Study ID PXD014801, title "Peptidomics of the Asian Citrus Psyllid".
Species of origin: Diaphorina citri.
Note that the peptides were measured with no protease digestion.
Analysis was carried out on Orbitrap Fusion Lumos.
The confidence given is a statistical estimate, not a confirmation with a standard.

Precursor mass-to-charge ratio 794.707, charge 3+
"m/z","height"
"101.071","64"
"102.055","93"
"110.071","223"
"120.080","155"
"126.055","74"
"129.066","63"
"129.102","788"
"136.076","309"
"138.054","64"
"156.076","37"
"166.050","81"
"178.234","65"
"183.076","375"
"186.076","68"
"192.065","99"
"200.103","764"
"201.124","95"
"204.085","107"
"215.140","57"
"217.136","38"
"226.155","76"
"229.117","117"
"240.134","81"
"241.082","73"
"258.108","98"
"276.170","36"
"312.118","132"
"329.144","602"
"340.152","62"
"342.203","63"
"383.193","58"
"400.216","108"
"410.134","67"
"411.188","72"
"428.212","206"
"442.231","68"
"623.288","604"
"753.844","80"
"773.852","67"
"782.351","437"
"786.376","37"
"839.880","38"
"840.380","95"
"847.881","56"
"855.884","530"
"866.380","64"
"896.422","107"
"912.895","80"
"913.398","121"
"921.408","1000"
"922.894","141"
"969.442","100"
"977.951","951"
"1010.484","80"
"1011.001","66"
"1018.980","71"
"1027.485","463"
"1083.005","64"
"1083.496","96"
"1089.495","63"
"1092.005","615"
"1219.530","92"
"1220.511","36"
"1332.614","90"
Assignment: AQEVIMFGNQQNRAGDGRNNY
Confidence: 90%
PTMs: none
Theoretical neutral mass: 2381.0931 Da
Matched intensity: 73%
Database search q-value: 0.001
Source protein: Prohormone-2-like (LOC103508851, A0A3Q0IS93)
Position in protein: 43-63
Stretches of unproven order: A1-Q2, N9-R13, A14-D16, G17-Y21
Fragment annotation:
921.408,y16^2
977.951,y17^2
200.103,b2
1092.005,y19^2
623.288,y5
329.144,b3
855.884,y15^2
1027.485,y18^2
782.351,y14^2
183.076,b2-NH3
136.076,imm(Y)
428.212,b4
120.080,imm(F)
312.118,b3-NH3
913.398,y16-NH3^2 isotope
229.117,int. EV
400.216,a4
969.442,y17-NH3^2
258.108,int. QE
1083.496,y19-NH3^2
201.124,int. EV-CO
102.055,imm(E)
912.895,y16-NH3^2
753.844,y13^2
411.188,b4-NH3
1018.980,y18-NH3^2
866.380,y8
1083.005,y19-H2O^2
101.071,imm(Q)
129.066,int. AG
342.203,int. EVI